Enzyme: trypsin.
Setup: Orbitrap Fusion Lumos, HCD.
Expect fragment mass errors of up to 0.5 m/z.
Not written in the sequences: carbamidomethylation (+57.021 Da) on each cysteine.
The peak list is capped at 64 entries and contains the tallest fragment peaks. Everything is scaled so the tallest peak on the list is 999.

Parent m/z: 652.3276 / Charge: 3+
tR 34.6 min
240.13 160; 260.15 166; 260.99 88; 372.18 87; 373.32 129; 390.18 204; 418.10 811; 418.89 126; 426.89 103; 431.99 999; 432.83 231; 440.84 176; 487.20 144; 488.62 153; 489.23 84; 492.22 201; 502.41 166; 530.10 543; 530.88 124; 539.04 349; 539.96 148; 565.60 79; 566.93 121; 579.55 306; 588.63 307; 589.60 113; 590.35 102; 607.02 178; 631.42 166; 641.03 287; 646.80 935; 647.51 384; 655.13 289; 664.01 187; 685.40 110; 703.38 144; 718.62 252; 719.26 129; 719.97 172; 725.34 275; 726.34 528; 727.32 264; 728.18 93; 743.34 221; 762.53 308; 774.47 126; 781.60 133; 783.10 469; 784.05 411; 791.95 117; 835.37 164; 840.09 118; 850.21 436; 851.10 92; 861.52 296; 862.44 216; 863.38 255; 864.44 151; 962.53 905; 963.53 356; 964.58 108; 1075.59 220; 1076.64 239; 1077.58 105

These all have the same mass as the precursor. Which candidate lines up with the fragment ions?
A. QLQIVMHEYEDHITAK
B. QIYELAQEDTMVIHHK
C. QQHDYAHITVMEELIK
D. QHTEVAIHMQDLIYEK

(C)
Tally of matched b and y ions: 4 for A, 4 for B, 16 for C and 3 for D.

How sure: 0.99
Ion assignments: 240.13 b2-NH3, 260.15 y2, 372.18 b6²⁺, 373.32 y3, 440.84 b7²⁺, 492.22 b4-NH3, 502.41 y4, 607.02 y10²⁺, 631.42 y5, 725.34 b6-H2O, 726.34 b6-NH3, 743.34 b6, 762.53 y6, 781.60 y13²⁺, 783.10 b13-H2O²⁺, 791.95 b13²⁺, 850.21 y14²⁺, 861.52 y7, 863.38 b7-NH3, 864.44 b7-NH3 13C, 962.53 y8, 963.53 y8 13C, 1075.59 y9